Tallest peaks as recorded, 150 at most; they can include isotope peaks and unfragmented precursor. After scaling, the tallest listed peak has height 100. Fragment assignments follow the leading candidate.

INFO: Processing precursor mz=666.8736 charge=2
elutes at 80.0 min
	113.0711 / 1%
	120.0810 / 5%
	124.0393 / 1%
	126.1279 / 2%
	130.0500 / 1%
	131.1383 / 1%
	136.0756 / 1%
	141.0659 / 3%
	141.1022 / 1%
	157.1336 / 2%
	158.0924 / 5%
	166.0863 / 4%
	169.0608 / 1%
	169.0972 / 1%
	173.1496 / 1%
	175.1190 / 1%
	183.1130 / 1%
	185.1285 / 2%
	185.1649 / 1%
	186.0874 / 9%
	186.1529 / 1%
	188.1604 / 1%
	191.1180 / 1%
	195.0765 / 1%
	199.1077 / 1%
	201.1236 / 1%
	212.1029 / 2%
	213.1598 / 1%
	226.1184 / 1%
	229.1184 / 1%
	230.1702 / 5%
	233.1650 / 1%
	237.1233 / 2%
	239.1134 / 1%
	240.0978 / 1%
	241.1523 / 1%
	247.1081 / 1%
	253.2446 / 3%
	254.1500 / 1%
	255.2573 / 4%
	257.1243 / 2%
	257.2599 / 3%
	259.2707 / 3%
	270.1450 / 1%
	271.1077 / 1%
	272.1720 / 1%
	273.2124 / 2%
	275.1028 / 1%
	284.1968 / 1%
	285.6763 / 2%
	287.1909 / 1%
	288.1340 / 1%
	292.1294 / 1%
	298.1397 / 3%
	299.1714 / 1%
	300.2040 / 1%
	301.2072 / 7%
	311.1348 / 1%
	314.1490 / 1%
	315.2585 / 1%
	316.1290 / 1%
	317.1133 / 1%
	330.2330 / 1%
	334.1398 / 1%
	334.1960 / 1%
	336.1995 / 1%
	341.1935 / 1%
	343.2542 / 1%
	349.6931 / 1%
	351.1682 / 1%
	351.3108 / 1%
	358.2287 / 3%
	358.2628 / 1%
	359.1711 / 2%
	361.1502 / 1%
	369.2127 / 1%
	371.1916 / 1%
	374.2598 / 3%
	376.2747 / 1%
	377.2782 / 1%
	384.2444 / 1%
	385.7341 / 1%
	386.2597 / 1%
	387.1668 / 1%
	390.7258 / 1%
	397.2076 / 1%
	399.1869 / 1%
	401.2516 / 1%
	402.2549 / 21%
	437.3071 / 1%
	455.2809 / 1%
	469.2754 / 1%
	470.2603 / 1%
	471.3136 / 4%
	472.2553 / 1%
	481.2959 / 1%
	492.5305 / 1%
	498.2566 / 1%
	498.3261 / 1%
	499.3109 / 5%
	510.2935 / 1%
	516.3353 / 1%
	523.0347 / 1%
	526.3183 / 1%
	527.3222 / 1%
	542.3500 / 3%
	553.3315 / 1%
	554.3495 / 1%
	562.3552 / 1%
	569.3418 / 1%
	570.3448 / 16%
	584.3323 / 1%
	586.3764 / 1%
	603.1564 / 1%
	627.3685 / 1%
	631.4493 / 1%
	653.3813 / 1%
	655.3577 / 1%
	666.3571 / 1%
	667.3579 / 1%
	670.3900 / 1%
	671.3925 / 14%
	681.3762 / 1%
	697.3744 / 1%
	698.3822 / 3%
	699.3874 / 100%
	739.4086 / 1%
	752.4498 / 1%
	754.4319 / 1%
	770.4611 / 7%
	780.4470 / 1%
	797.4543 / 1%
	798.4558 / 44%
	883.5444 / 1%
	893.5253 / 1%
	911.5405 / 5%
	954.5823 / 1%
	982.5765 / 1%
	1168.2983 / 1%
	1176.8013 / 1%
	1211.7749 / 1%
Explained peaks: 699.3874 b5, 798.4558 b6, 402.2549 b2, 570.3448 b4, 671.3925 a5, 186.0874 int(AN), 301.2072 b1, 770.4611 a6, 911.5405 b7, 158.0924 int(AN-CO), 230.1702 cleaved tag, 499.3109 b3, 120.0810 imm F, 166.0863 y1, 471.3136 a3, 542.3500 a4, 374.2598 a2, 298.1397 int(PAE), 185.1285 int(LA), 237.1233 y2, 273.2124 a1, 157.1336 int(LA-CO), 126.1279 reporter ion, 257.1243 int(ANA), 681.3762 b5-H2O, 299.1714 int(LAN), 384.2444 b2-H2O, 131.1383 reporter ion, 780.4470 b6-H2O, 185.1649 int(VL-CO), 213.1598 int(VL), 169.0972 int(PA), 982.5765 b8, 334.1398 y3-NH3, 883.5444 a7, 399.1869 int(TPAE), 397.2076 int(PAEV), 270.1450 int(TPA), 229.1184 int(EV), 481.2959 b3-H2O, 954.5823 a8, 199.1077 int(TP), 510.2935 int(PAEVL), 141.1022 int(PA-CO), 201.1236 int(EV-CO), 893.5253 b7-H2O, 351.1682 y3, 284.1968 int(VLA)
Candidate: (+229.16)-ATPAEVLANAF
Match confidence: 0.99
Next best: none close
PTMs: a TMT 6/10/11-plex tag on the N-terminus; Calculated monoisotopic mass: 1331.7288 Da; Precursor error: +2.9 ppm; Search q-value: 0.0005; Measured neutral mass: 1331.733 Da; Residues the ladder does not order: none

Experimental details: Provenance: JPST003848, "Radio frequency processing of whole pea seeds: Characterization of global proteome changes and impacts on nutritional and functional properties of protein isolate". Organism(s): Lathyrus oleraceus subsp. oleraceus. Sample details: material: seed protein isolate. Peptides were produced with trypsin as the protease. For these measurements the instrument was Q Exactive.